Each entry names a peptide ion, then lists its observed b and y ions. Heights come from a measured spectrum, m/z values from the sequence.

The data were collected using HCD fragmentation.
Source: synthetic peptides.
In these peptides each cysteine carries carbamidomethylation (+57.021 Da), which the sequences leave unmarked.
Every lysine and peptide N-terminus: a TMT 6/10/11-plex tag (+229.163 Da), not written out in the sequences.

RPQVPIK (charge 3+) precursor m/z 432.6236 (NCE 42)
1) 920.588:20 [b6]
2) 910.592:30 [y6]
3) 710.451:60 [b4]
4) 685.481:50 [y4]
5) 611.383:130 [b3]
6) 586.413:829 [y3]
7) 489.360:470 [y2]
8) 483.324:490 [b2]
9) 460.798:50 [b6++]
10) 404.256:320 [b5++]
11) 386.271:170 [b1]
12) 376.276:999 [y1]
13) 355.729:90 [b4++]
14) 306.195:280 [b3++]
15) 293.710:120 [y3++]
16) 242.166:70 [b2++]
17) 193.639:60 [b1++]

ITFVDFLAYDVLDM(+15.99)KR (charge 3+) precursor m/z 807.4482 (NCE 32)
1) 1741.925:166 [b13]
2) 1414.746:500 [b10]
3) 1136.655:333 [b8]
4) 1065.618:333 [b7]
5) 1039.545:666 [y15++]
6) 989.021:166 [y14++]
7) 952.534:500 [b6]
8) 808.439:500 [y11++]
9) 805.466:999 [b5]
10) 690.439:166 [b4]
11) 591.370:166 [b3]
12) 503.799:999 [y6++]
13) 444.302:166 [b2]
14) 343.254:666 [b1]
15) 340.210:999 [y3++]
16) 175.119:166 [y1]

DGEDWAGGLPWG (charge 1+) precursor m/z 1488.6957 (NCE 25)
1) 1413.664:70 [b11]
2) 1227.584:30 [b10]
3) 1130.532:999 [b9]
4) 1017.448:220 [b8]
5) 960.426:80 [b7]
6) 903.405:200 [b6]
7) 843.415:10 [y8]
8) 832.367:100 [b5]
9) 646.288:250 [b4]
10) 531.261:40 [b3]
11) 359.171:40 [y3]
12) 345.197:20 [b1]

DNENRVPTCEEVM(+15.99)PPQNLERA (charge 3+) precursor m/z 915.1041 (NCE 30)
1) 1071.525:125 [y9]
2) 924.490:749 [y8]
3) 910.411:999 [b13++]
4) 836.894:624 [b12++]
5) 827.437:125 [y7]
6) 787.359:624 [b11++]
7) 722.838:250 [b10++]
8) 588.283:250 [b3]
9) 462.749:375 [y8++]
10) 429.717:375 [b5++]
11) 345.197:250 [b1]
12) 246.156:125 [y2]

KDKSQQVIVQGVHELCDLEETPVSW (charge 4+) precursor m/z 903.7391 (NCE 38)
1) 1326.741:33 [b17++]
2) 1132.670:100 [b14++]
3) 1068.149:78 [b13++]
4) 1008.553:122 [b20+++]
5) 999.619:444 [b12++]
6) 965.539:255 [b19+++]
7) 950.085:389 [b11++]
8) 922.524:166 [b18+++]
9) 921.574:233 [b10++]
10) 884.830:999 [b17+++]
11) 857.545:244 [b9++]
12) 846.487:89 [b16+++]
13) 808.011:389 [b8++]
14) 793.144:266 [b15+++]
15) 755.449:688 [b14+++]
16) 751.469:344 [b7++]
17) 712.435:355 [b13+++]
18) 702.455:244 [b2]
19) 701.935:233 [b6++]
20) 666.749:78 [b12+++]
21) 637.905:78 [b5++]
22) 633.726:155 [b11+++]
23) 614.719:55 [b10+++]
24) 589.298:55 [y5]
25) 587.428:44 [b1]
26) 572.033:78 [b9+++]
27) 539.010:89 [b8+++]
28) 501.315:89 [b7+++]
29) 488.250:255 [y4]
30) 468.292:44 [b6+++]
31) 351.731:33 [b2++]
32) 292.129:699 [y2]
33) 205.097:422 [y1]

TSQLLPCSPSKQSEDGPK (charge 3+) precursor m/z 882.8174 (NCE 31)
1) 1874.968:20 [y13]
2) 1530.853:20 [y10]
3) 1213.645:20 [b9]
4) 1158.617:110 [y17++]
5) 1116.592:70 [b8]
6) 1115.101:40 [y16++]
7) 1087.562:50 [b16++]
8) 1059.051:999 [b15++]
9) 1051.072:110 [y15++]
10) 1029.560:30 [b7]
11) 1001.538:110 [b14++]
12) 994.530:210 [y14++]
13) 989.510:40 [y7]
14) 937.988:909 [y13++]
15) 937.016:50 [b13++]
16) 893.500:100 [b12++]
17) 889.461:30 [y12++]
18) 861.452:260 [y6]
19) 829.471:160 [b11++]
20) 809.446:90 [y11++]
21) 774.419:30 [y5]
22) 772.477:649 [b5]
23) 765.930:160 [y10++]
24) 673.888:50 [y8++]
25) 659.393:320 [b4]
26) 645.377:80 [y4]
27) 546.308:140 [b3]
28) 530.350:849 [y3]
29) 473.328:60 [y2]
30) 418.250:50 [b2]
31) 376.276:100 [y1]
32) 331.218:80 [b1]

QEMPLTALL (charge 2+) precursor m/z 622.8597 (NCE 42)
1) 1000.534:30 [b7]
2) 929.496:100 [b6]
3) 828.449:160 [b5]
4) 715.365:50 [b4]
5) 618.312:999 [b3]
6) 487.271:539 [b2]
7) 358.229:80 [b1]
8) 245.186:80 [y2]
9) 132.102:20 [y1]